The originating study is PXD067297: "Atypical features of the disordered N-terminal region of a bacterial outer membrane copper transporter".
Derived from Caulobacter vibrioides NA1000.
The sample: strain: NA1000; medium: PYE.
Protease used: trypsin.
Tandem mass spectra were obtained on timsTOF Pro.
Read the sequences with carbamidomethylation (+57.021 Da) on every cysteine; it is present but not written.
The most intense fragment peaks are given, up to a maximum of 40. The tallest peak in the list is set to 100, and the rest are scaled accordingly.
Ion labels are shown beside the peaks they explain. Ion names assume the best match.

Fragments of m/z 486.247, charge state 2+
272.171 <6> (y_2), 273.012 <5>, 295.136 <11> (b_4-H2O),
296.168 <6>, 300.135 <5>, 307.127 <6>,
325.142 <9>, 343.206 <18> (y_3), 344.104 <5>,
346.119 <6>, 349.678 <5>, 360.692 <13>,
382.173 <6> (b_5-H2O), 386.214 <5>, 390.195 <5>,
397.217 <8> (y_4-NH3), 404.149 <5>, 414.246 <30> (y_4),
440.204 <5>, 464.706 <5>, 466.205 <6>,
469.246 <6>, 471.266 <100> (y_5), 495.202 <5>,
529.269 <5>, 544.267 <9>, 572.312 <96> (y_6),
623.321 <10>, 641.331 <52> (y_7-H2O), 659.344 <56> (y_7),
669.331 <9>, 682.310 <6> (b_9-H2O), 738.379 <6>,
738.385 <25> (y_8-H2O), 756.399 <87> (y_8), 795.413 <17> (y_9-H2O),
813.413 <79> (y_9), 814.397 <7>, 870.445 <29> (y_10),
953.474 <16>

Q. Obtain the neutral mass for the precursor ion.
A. 970.479 Da [(m/z − 1.00728) × 2].

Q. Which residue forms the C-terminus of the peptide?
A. That is arginine (R).

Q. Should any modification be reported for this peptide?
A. No, there is none to report.

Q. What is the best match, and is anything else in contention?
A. TGGPSTGAAPR (firm)

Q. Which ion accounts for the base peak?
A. Assignment for m/z 471.266: y_5, i.e. the last 5 residues (GAAPR), charge 1+.

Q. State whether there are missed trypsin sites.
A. Zero.

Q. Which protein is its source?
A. TolR protein (tolR, A0A0H3CEM6), residues 148 to 158.

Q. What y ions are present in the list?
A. y2, y3, y4, y5, y6, y7, y8, y9 and y10.